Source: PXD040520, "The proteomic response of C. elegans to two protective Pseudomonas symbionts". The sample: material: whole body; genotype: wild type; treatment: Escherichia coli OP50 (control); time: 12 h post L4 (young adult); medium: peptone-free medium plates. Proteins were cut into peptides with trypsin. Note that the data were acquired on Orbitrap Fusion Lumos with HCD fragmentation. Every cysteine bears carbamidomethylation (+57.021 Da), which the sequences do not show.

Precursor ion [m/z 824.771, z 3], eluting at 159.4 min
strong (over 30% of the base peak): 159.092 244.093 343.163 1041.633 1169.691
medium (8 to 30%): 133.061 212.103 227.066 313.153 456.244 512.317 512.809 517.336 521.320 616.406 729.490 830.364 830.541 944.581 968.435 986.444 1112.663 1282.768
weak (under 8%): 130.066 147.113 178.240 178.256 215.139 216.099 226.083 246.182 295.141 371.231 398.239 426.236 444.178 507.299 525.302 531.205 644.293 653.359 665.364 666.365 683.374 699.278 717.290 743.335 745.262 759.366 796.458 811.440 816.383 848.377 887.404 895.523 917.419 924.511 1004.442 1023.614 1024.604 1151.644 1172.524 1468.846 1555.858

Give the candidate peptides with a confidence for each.
DQVISDTGTSWLGAPNTIVSAIVK
Posterior probability: 0.99

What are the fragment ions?
147.11 y1
246.18 y2
517.34 y5
616.41 y6
729.49 y7
830.54 y8
944.58 y9
1041.63 y10
521.32 y10^2
1112.66 y11
1169.69 y12
1282.77 y13
1468.85 y14
244.09 b2
343.16 b3
456.24 b4
816.38 b8
917.42 b9
1023.61 y10-H2O
1024.60 y10-NH3
512.32 y10-H2O^2
512.81 y10-NH3^2
226.08 b2-H2O
227.07 b2-NH3
986.44 b10-H2O
1172.52 b11-H2O
216.10 a2
212.10 internal PN
215.14 internal TI
295.14 internal PNT-H2O
313.15 internal PNT
371.23 internal IVSA
426.24 internal PNTI
525.30 internal PNTIV
159.09 imm(W)

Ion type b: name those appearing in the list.
b2, b3, b4, b8 and b9.